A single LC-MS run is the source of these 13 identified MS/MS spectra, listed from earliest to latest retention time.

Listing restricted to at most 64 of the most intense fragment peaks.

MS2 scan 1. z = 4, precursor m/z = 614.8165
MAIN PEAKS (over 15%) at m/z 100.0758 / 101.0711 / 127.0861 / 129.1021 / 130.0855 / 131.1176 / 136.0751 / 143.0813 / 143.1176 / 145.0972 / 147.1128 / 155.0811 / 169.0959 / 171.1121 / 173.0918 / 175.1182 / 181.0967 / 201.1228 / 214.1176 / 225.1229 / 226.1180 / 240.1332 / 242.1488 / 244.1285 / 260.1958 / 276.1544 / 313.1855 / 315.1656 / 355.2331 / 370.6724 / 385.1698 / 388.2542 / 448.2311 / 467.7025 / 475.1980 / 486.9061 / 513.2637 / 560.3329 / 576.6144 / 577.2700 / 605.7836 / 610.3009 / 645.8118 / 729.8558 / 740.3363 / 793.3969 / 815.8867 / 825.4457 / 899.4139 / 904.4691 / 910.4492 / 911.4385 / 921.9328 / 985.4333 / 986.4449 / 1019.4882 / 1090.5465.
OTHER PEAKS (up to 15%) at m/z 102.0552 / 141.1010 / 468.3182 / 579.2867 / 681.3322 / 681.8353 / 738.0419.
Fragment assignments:
  147.1128 y1 +K
  276.1544 y2 +E
  560.3329 y5 +GKV
  904.4691 y9
  1019.4882 y10 +N[Deamidated]
  1090.5465 y11 +A
  610.3009 y12^2+ +E
  645.8118 y13^2+ +A
  681.3322 y14^2+ +A
  729.8558 y15^2+ +P
  486.9061 y15^3+
  921.9328 y19^2+
  738.0419 y23^3+
  173.0918 b2 +AT
  244.1285 b3 +A
  315.1656 b4 +A
  129.1021 y1-H2O
  130.0855 y1-NH3
  155.0811 b2-H2O
  226.1180 b3-H2O
  145.0972 a2
  214.1176 AAA internal
  240.1332 PAA internal
  242.1488 AAV internal
  313.1855 KPS internal
  385.1698 PSAE internal
  102.0552 immonium E
  681.8353 y14^2+ 13C
Candidate peptides:
#1 ATAAAVKPSAEPAAEAN[Deamidated]GSAEGKVEK via the M+1 peak (highly likely, 90%)
Theoretical neutral mass: 2454.2238 Da

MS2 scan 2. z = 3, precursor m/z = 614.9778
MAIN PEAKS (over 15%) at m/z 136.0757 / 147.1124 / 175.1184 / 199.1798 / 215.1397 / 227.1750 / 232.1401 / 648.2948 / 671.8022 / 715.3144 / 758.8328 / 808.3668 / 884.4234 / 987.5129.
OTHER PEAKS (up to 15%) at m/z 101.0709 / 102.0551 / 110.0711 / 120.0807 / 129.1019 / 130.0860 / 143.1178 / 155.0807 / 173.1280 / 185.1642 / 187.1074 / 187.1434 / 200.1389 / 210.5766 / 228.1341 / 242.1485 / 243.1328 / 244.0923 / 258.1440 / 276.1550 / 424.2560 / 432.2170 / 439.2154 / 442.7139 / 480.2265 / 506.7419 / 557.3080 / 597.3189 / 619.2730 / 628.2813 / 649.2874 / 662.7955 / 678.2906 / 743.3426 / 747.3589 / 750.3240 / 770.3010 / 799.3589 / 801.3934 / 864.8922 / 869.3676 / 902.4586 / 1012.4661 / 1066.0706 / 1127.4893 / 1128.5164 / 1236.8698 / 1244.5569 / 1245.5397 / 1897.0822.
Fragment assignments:
  175.1184 y1 +R
  232.1401 y2 +G
  432.2170 y4 +AE
  648.2948 y6 +SE
  747.3589 y7 +V
  884.4234 y8 +H
  442.7139 y8^2+
  1012.4661 y10 +GA
  506.7419 y10^2+
  1127.4893 y11 +D
  628.2813 y12^2+ +Q
  671.8022 y13^2+ +S
  715.3144 y14^2+ +S
  758.8328 y15^2+ +S
  808.3668 y16^2+ +V
  227.1750 b2 +LL
  619.2730 y12-H2O^2+
  662.7955 y13-H2O^2+
  750.3240 y15-NH3^2+
  799.3589 y16-H2O^2+
  199.1798 a2
  187.1074 VS internal
  244.0923 QD internal
  101.0709 immonium Q
  102.0551 immonium E
  110.0711 immonium H
Candidate peptides:
#1 LLVSSSQDGAHVSEAEGR via the M+1 peak (highly likely, 90%)
Theoretical neutral mass: 1840.8915 Da
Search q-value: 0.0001

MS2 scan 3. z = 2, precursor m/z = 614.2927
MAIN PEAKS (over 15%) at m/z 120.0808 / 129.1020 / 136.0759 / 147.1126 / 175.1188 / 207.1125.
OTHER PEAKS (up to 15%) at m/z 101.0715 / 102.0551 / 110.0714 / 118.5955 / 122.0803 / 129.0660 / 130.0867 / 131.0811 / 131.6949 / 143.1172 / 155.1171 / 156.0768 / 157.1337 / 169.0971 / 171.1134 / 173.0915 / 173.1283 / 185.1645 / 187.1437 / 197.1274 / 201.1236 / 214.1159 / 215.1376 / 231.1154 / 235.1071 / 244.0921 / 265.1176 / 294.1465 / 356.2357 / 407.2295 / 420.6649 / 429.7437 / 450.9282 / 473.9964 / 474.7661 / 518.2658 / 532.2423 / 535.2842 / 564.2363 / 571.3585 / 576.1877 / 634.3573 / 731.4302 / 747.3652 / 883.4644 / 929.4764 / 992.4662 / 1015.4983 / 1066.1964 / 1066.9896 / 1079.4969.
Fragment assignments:
  147.1126 y1 +K
  294.1465 y2 +M[Oxidation]
  407.2295 y3 +L
  535.2842 y4 +Q
  634.3573 y5 +V
  992.4662 y8 +DNE
  1079.4969 y9 +S
  235.1071 b2 +FS
  129.1020 y1-H2O
  130.0867 y1-NH3
  518.2658 y4-NH3
  1015.4983 y9-CH4SO
  576.1877 b5-NH3
  207.1125 a2
  244.0921 NE internal
  101.0715 immonium Q
  102.0551 immonium E
  120.0808 immonium F
Candidate peptides:
#1 FSDNEVQLM[Oxidation]K via the M+1 peak (almost certain, 99%)
Theoretical neutral mass: 1225.5649 Da
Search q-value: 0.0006

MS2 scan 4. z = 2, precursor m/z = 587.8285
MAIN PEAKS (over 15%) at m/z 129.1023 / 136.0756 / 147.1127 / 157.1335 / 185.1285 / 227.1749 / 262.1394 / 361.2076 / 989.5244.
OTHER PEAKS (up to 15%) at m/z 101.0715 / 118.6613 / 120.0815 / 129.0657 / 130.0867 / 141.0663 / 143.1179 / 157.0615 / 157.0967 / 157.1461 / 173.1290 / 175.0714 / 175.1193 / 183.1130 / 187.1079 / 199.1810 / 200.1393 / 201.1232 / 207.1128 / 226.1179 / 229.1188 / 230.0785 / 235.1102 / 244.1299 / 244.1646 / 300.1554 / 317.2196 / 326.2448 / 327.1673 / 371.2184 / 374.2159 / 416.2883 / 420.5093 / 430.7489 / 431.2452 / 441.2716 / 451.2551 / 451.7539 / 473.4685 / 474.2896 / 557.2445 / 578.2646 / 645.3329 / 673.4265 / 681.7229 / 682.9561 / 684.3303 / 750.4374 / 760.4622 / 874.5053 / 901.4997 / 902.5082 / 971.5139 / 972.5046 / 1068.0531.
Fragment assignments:
  147.1127 y1 +K
  317.2196 y3 +GI
  416.2883 y4 +V
  673.4265 y7 +GTV
  760.4622 y8 +S
  874.5053 y9 +N
  989.5244 y10 +D
  185.1285 b2 +AI
  300.1554 b3 +D
  129.1023 y1-H2O
  130.0867 y1-NH3
  971.5139 y10-H2O
  972.5046 y10-NH3
  157.1335 a2
  157.0967 VG internal
  173.1290 TV-CO internal
  183.1130 TV-H2O internal
  201.1232 TV internal
  229.1188 ID internal
  230.0785 DN internal
Candidate peptides:
#1 AIDNSGTVVGIK via the M+1 peak (almost certain, 99%)
Theoretical neutral mass: 1172.6401 Da
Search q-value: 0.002

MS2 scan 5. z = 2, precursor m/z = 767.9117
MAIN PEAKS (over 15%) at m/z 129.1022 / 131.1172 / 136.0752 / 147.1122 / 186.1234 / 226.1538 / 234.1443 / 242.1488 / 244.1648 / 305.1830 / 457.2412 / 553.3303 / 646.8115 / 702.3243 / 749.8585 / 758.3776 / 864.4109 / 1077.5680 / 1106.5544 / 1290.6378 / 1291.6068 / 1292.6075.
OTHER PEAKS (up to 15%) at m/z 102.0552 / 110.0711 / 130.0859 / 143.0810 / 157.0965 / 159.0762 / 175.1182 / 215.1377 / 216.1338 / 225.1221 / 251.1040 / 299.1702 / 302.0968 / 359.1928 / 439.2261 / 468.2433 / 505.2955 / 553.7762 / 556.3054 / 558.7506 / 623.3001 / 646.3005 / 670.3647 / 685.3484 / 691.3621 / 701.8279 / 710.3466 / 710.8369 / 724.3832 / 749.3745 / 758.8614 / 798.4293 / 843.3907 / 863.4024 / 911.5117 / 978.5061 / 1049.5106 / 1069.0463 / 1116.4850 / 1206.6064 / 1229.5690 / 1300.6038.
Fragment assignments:
  147.1122 y1 +K
  244.1648 y2 +P
  359.1928 y3 +D
  623.3001 y5 +TY
  978.5061 y8 +EII
  1077.5680 y9 +V
  1206.6064 y10 +E
  143.0810 b2 +AA
  457.2412 b5 +GKE
  556.3054 b6 +V
  685.3484 b7 +E
  798.4293 b8 +I
  911.5117 b9 +I
  1290.6378 b12 +TYD
  129.1022 y1-H2O
  130.0859 y1-NH3
  226.1538 y2-H2O
  439.2261 b5-H2O
  102.0552 immonium E
  136.0752 immonium Y
Candidate peptides:
#1 AAGKEVEIITYDPK via the M+1 peak (almost certain, 99%)
Theoretical neutral mass: 1532.8086 Da
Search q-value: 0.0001

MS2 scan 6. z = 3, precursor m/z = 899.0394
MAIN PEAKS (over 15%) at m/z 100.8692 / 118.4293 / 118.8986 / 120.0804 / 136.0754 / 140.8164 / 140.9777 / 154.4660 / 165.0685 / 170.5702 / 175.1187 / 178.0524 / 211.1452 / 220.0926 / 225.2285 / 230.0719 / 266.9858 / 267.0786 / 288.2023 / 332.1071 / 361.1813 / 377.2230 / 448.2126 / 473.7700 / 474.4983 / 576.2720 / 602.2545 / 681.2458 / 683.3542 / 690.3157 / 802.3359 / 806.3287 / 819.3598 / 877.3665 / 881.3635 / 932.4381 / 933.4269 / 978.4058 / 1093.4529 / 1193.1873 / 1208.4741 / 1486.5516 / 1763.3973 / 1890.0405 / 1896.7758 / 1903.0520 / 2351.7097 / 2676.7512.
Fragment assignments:
  175.1187 y1 +R
  361.1813 y3 +GE
  448.2126 y4 +S
  576.2720 y5 +Q
  690.3157 y6 +N
  819.3598 y7 +E
  932.4381 y8 +L
  602.2545 b5
  806.3287 b7 +GF
  877.3665 b8 +A
  1093.4529 b10 +TD
  1208.4741 b11 +D
  1486.5516 b13 +YD
  802.3359 y7-NH3
  332.1071 TDD internal
  120.0804 immonium F
  136.0754 immonium Y
Candidate peptides:
#1 RSNEDGFATDDYDM[Oxidation]QLENQSGER via the M+2 peak (almost certain, 98%)
Theoretical neutral mass: 2692.0943 Da
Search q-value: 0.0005

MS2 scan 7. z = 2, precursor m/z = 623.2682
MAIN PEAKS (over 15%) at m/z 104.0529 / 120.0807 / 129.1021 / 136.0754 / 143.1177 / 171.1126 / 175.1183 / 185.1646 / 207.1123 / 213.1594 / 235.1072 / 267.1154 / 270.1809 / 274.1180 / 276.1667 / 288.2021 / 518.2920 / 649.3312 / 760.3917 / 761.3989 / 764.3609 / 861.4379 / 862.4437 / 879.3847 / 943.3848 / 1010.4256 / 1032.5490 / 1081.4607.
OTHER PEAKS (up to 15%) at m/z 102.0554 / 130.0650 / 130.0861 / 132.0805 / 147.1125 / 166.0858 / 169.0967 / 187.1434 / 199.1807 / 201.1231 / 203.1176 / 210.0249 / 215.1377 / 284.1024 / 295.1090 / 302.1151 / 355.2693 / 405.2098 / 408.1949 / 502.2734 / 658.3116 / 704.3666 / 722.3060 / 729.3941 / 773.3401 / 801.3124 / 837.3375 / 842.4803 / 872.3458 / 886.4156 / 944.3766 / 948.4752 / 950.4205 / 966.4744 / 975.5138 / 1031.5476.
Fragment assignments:
  175.1183 y1 +R
  276.1667 y2 +T
  405.2098 y3 +E
  518.2920 y4 +L
  649.3312 y5 +M
  764.3609 y6 +D
  879.3847 y7 +D
  1010.4256 y8 +M
  1081.4607 y9 +A
  235.1072 b2 +YA
  207.1123 a2
  102.0554 immonium E
  104.0529 immonium M
  136.0754 immonium Y
Candidate peptides:
#1 YAMDDMLETR via the M+1 peak (almost certain, 99%)
Theoretical neutral mass: 1243.5213 Da
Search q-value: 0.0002

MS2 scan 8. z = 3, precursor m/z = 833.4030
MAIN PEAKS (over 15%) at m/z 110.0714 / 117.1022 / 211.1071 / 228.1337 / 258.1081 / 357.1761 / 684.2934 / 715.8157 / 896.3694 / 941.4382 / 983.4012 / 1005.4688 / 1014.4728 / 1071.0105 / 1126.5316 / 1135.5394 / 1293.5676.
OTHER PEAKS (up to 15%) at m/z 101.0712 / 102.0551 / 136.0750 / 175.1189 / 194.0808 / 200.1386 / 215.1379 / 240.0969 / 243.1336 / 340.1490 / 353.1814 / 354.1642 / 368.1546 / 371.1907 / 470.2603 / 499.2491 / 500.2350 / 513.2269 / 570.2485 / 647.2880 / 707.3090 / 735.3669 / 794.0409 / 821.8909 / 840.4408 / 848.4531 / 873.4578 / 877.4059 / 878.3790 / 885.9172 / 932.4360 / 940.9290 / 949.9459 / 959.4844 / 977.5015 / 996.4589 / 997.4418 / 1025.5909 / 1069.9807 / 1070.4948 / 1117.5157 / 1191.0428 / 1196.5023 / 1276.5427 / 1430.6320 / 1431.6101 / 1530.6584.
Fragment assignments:
  513.2269 y4
  570.2485 y5 +G
  684.2934 y6 +N
  896.3694 y8 +PD
  983.4012 y9 +S
  1196.5023 y11 +NV
  1293.5676 y12 +P
  647.2880 y12^2+
  1430.6320 y13 +H
  715.8157 y13^2+
  821.8909 y15^2+ +LV
  885.9172 y16^2+ +Q
  949.9459 y17^2+ +Q
  1014.4728 y18^2+ +E
  1071.0105 y19^2+ +L
  1135.5394 y20^2+ +E
  228.1337 b2 +VQ
  357.1761 b3 +E
  470.2603 b4 +L
  243.1336 y2-H2O
  1276.5427 y12-NH3
  707.3090 y13-NH3^2+
  877.4059 y16-NH3^2+
  941.4382 y17-NH3^2+
  1005.4688 y18-H2O^2+
  1126.5316 y20-H2O^2+
  1191.0428 y21-NH3^2+
  211.1071 b2-NH3
  340.1490 b3-NH3
  200.1386 a2
  240.0969 QE-H2O internal
  258.1081 QE internal
  353.1814 QEL-H2O internal
  371.1907 QEL internal
  499.2491 LEQQ internal
  500.2350 QELE internal
  101.0712 immonium Q
  102.0551 immonium E
  110.0714 immonium H
Candidate peptides:
#1 VQELEQQLVHPNVSPDNGHDEL via the M+1 peak (almost certain, 99%)
Theoretical neutral mass: 2496.1881 Da
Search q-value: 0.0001

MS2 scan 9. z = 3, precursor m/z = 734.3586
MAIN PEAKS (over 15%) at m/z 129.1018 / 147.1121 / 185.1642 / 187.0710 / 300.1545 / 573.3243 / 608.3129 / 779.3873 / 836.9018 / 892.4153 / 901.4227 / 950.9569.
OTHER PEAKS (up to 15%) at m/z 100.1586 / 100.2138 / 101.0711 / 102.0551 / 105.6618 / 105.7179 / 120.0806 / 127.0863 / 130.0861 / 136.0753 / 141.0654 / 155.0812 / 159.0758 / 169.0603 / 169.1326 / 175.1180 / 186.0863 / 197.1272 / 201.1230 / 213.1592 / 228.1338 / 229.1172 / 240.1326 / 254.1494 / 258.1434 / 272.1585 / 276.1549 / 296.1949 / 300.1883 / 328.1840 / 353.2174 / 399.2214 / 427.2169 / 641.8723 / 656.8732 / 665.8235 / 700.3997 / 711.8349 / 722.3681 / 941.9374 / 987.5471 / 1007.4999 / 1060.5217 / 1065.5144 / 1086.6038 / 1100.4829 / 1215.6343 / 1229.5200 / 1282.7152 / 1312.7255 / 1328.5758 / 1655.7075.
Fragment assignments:
  147.1121 y1 +K
  276.1549 y2 +E
  573.3243 y5 +PSL
  608.3129 y10^2+
  665.8235 y11^2+ +D
  722.3681 y12^2+ +L
  779.3873 y13^2+ +N
  836.9018 y14^2+ +D
  901.4227 y15^2+ +E
  950.9569 y16^2+ +V
  1007.4999 y17^2+ +I
  187.0710 b2 +AD
  300.1545 b3 +I
  399.2214 b4 +V
  129.1018 y1-H2O
  130.0861 y1-NH3
  258.1434 y2-H2O
  892.4153 y15-H2O^2+
  169.0603 b2-H2O
  159.0758 a2
  272.1585 a3
  185.1642 IV-CO internal
  201.1230 SL internal
  213.1592 IV internal
  228.1338 NL internal
  229.1172 DI internal
  328.1840 DIV internal
  427.2169 EPSL internal
  102.0551 immonium E
Candidate peptides:
#1 ADIVEDNLDLRDEEPSLEK via the M+1 peak (almost certain, 99%)
Theoretical neutral mass: 2199.0543 Da
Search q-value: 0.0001

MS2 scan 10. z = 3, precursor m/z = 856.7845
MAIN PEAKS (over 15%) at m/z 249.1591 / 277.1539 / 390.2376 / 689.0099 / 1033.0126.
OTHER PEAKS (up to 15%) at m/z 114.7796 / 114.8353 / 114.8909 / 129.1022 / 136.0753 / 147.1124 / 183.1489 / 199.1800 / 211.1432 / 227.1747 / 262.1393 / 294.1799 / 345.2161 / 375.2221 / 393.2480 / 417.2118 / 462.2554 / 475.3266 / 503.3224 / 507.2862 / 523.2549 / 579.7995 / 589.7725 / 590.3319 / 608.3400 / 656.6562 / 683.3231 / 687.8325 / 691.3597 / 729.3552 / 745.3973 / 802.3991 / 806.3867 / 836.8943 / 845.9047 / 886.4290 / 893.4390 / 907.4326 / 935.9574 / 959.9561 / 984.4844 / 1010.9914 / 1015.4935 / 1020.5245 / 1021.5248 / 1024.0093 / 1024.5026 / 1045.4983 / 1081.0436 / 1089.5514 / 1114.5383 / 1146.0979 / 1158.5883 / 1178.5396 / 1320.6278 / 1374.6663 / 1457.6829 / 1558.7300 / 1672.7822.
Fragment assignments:
  147.1124 y1 +K
  262.1393 y2 +D
  375.2221 y3 +L
  462.2554 y4 +S
  691.3597 y6 +TQ
  806.3867 y7 +D
  907.4326 y8 +T
  1020.5245 y9 +I
  1320.6278 y12 +GNE
  1457.6829 y13 +H
  1558.7300 y14 +T
  1672.7822 y15 +N
  836.8943 y15^2+
  886.4290 y16^2+ +V
  935.9574 y17^2+ +V
  984.4844 y18^2+ +P
  1033.0126 y19^2+ +P
  1089.5514 y20^2+ +L
  1146.0979 y21^2+ +I
  277.1539 b2 +LY
  390.2376 b3 +I
  503.3224 b4 +L
  129.1022 y1-H2O
  1024.0093 y19-H2O^2+
  1024.5026 y19-NH3^2+
  1081.0436 y20-NH3^2+
  249.1591 a2
  475.3266 a4
  183.1489 LP-CO internal
  199.1800 IL-CO internal
  211.1432 LP internal
  227.1747 IL internal
  294.1799 PPV internal
  393.2480 PPVV internal
  608.3400 PPVVNT internal
  136.0753 immonium Y
  1021.5248 y9 13C
Candidate peptides:
#1 LYILPPVVNTHGNEITDTQSLDK via the M+1 peak (almost certain, 99%)
Theoretical neutral mass: 2566.3279 Da
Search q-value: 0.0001

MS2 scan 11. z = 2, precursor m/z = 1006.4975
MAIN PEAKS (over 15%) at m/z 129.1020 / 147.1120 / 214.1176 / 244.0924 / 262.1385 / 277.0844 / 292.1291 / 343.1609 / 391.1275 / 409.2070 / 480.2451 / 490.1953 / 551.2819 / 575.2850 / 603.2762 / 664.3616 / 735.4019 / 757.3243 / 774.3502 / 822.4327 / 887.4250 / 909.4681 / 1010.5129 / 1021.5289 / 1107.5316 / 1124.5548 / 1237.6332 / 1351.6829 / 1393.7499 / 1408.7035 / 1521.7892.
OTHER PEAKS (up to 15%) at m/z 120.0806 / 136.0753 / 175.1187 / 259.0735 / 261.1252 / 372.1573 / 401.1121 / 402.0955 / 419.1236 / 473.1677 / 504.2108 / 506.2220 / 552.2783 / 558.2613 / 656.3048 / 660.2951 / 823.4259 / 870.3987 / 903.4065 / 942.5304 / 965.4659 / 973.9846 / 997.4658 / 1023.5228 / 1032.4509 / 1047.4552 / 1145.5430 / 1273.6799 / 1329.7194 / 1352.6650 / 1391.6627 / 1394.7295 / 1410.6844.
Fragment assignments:
  147.1120 y1 +K
  262.1385 y2 +D
  409.2070 y3 +F
  480.2451 y4 +A
  551.2819 y5 +A
  664.3616 y6 +L
  735.4019 y7 +A
  822.4327 y8 +S
  909.4681 y9 +S
  1010.5129 y10 +T
  1124.5548 y11 +N
  1237.6332 y12 +I
  1351.6829 y13 +N
  1408.7035 y14 +G
  1521.7892 y15 +L
  214.1176 b2 +VN
  343.1609 b3 +E
  490.1953 b4 +M[Oxidation]
  603.2762 b5 +L
  660.2951 b6 +G
  774.3502 b7 +N
  887.4250 b8 +I
  129.1020 y1-H2O
  1107.5316 y11-NH3
  1391.6627 y14-NH3
  473.1677 b4-NH3
  757.3243 b7-NH3
  823.4259 b8-CH4SO
  870.3987 b8-NH3
  575.2850 a5
  997.4658 precursor-NH3^2+
  244.0924 NE internal
  259.0735 EM[Oxidation]-H2O internal
  261.1252 M[Oxidation]L internal
  277.0844 EM[Oxidation] internal
  391.1275 NEM[Oxidation] internal
  504.2108 NEM[Oxidation]L internal
  120.0806 immonium F
Candidate peptides:
#1 VNEM[Oxidation]LGNINTSSALAAFDK via the M+1 peak (almost certain, 99%)
Theoretical neutral mass: 2009.9728 Da
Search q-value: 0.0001

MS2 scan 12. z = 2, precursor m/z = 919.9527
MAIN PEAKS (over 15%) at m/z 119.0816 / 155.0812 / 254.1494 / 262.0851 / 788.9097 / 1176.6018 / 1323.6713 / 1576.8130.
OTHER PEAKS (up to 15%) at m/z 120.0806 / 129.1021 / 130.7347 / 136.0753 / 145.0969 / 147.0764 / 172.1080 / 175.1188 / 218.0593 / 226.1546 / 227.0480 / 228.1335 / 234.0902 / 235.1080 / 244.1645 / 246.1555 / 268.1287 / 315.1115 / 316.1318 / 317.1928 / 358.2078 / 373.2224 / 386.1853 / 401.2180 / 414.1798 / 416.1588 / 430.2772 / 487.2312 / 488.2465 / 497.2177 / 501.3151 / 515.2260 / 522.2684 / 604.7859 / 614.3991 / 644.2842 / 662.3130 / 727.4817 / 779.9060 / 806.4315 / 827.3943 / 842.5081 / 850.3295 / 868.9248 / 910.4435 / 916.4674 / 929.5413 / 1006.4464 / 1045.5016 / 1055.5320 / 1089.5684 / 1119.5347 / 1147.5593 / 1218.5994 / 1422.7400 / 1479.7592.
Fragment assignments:
  175.1188 y1 +R
  246.1555 y2 +A
  317.1928 y3 +A
  430.2772 y4 +L
  501.3151 y5 +A
  614.3991 y6 +L
  727.4817 y7 +I
  842.5081 y8 +D
  929.5413 y9 +S
  1089.5684 y10 +C[Carbamidomethyl]
  1176.6018 y11 +S
  1323.6713 y12 +F
  1422.7400 y13 +V
  1479.7592 y14 +G
  1576.8130 y15 +P
  788.9097 y15^2+
  868.9248 y16^2+ +C[Carbamidomethyl]
  262.0851 b2 +TC[Carbamidomethyl]
  416.1588 b4 +PG
  515.2260 b5 +V
  779.9060 y15-H2O^2+
  497.2177 b5-H2O
  644.2842 b6-H2O
  234.0902 a2
  487.2312 a5
  910.4435 precursor-H2O^2+
  155.0812 PG internal
  235.1080 FS internal
  254.1494 PGV internal
  315.1115 C[Carbamidomethyl]PG internal
  401.2180 PGVF internal
  414.1798 C[Carbamidomethyl]PGV internal
  488.2465 PGVFS internal
  120.0806 immonium F
Candidate peptides:
#1 TC[Carbamidomethyl]PGVFSC[Carbamidomethyl]SDILALAAR via the M+1 peak (almost certain, 99%)
Theoretical neutral mass: 1836.8862 Da
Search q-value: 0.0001

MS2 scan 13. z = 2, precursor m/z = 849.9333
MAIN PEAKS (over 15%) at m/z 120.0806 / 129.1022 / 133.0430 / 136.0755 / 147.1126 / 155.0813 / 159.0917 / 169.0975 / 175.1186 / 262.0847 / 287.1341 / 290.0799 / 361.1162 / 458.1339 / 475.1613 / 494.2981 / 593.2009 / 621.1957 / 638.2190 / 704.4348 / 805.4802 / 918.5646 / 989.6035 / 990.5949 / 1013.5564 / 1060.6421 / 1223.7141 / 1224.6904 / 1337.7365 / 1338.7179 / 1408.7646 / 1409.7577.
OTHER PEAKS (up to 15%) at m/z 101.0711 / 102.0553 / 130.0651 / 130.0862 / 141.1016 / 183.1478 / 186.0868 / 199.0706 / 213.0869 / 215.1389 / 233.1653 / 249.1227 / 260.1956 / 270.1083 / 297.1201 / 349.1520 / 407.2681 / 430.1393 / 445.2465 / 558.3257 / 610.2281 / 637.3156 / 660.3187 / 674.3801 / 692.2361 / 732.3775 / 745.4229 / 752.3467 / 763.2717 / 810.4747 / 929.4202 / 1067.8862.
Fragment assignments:
  147.1126 y1 +K
  260.1956 y2 +L
  407.2681 y3 +F
  494.2981 y4 +S
  704.4348 y6 +PI
  805.4802 y7 +T
  918.5646 y8 +L
  989.6035 y9 +A
  1060.6421 y10 +A
  1223.7141 y11 +Y
  1337.7365 y12 +N
  1408.7646 y13 +A
  290.0799 b2 +C[Carbamidomethyl]E
  361.1162 b3 +A
  475.1613 b4 +N
  638.2190 b5 +Y
  129.1022 y1-H2O
  130.0862 y1-NH3
  458.1339 b4-NH3
  621.1957 b5-NH3
  692.2361 b6-NH3
  763.2717 b7-NH3
  133.0430 a1
  262.0847 a2
  610.2281 a5
  186.0868 AN internal
  215.1389 LT internal
  349.1520 ANY internal
  445.2465 PISF internal
  558.3257 PISFL internal
  102.0553 immonium E
  120.0806 immonium F
  136.0755 immonium Y
  1409.7577 y13 13C
Candidate peptides:
#1 C[Carbamidomethyl]EANYAALTPISFLK via the M+1 peak (almost certain, 99%)
Theoretical neutral mass: 1696.8494 Da
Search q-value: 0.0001

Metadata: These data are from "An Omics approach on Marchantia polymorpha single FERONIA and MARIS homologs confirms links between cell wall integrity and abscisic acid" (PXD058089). In terms of species, the sample is from Marchantia polymorpha. Conditions of this sample: run type: fraction series; material: thallus with rhizoids; pooled conditions: Tak-1, Tak-2, Mpfer-1, Mpmri-1; extract: strong cation exchange fractionation; fraction: SCX fraction 6. Proteolytic enzyme: trypsin. Fragmentation: HCD; instrument: Q Exactive Plus.